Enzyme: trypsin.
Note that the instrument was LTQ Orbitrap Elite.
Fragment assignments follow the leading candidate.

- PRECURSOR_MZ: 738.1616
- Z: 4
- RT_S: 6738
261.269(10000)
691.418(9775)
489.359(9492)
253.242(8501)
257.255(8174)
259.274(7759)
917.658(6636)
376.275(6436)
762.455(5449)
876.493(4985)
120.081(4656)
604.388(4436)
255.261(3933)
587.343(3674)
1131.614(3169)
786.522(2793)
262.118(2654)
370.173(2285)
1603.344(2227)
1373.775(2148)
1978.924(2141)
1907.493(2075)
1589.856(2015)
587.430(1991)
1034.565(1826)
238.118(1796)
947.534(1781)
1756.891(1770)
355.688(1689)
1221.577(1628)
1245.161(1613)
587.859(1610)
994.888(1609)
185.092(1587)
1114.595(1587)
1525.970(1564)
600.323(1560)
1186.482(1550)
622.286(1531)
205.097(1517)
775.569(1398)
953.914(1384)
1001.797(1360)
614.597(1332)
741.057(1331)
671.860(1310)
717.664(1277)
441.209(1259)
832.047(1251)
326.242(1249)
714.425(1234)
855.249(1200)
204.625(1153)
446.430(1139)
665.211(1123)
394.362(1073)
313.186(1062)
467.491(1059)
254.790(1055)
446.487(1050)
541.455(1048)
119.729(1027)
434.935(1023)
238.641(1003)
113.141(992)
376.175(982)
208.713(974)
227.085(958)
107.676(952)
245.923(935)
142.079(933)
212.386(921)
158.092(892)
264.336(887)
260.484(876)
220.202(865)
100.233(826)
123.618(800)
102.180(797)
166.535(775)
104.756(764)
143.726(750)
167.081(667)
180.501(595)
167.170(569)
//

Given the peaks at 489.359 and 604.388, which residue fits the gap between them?
A gap of 115.029 fits aspartate (D), residue mass 115.027.

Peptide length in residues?
A total of 23 residues.

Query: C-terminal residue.
Lysine (K)

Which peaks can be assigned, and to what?
y1 +K[+229.1629] 376.275
y2 +L 489.359
y3 +D 604.388
y4 +S 691.418
y5 +A 762.455
y6 +N 876.493
y7 +A 947.534
y8 +S 1034.565
y9 +P 1131.614
b1 +[+229.1629]-K[+229.1629] 587.430
b3 +AQ 786.522
b9 1373.775
y9-NH3 1114.595
int. FGG 262.118
int. PSAN 370.173
int. PSANA 441.209
imm. F 120.081

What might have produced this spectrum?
{"[+229.1629]-K[+229.1629]AQPSSQSTIFGGAPSANASDLK[+229.1629]": "99%"}

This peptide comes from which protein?
Microtubule-associated protein Jupiter (MGAL_10B036561, A0A8B6CE16), residues 434 to 456.